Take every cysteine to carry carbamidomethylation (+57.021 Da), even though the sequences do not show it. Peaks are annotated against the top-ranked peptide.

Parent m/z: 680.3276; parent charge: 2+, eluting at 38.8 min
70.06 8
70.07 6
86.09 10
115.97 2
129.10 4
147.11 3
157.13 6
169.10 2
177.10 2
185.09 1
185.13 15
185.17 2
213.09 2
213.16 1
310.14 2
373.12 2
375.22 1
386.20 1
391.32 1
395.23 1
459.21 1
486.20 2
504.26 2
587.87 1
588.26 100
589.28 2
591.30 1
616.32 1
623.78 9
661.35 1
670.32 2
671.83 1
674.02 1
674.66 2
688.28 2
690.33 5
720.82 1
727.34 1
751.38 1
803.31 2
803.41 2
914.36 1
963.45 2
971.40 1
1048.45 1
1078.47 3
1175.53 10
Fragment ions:
147.11: y1
375.22: y3
504.26: y4
690.33: y6
803.41: y7
963.45: y8
1078.47: y9
1175.53: y10
588.26: y10 2+
623.78: y11 2+
185.13: b2
670.32: b6
727.34: b7
129.10: y1-H2O
157.13: a2
169.10: internal AP
185.09: internal PD-CO
213.09: internal PD
373.12: internal PDC
486.20: internal PDCI
70.07: immonium P
86.09: immonium L/I
Peptide matches: {"IAPDCIGEEVEK": "99%"}
Chemical formula: C57H94N14O22S
Precursor error: +1.4 ppm
Matched intensity: 82%
Backbone bonds with an ion: 10 of 11
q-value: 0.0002
From protein: Phosphoglycerate kinase (L484_003013, W9QWX1)
Neutral mass: 1358.641 Da
Order taken from the database: V10-E11

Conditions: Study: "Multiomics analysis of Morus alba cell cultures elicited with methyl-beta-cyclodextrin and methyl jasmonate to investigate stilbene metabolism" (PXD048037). Sample origin: Morus alba. The sample: material: suspension culture cells; extract: total protein, phenol extraction, tryptic digest. Cleaved with trypsin. Acquisition: CID on 6550 iFunnel Q-TOF LC/MS.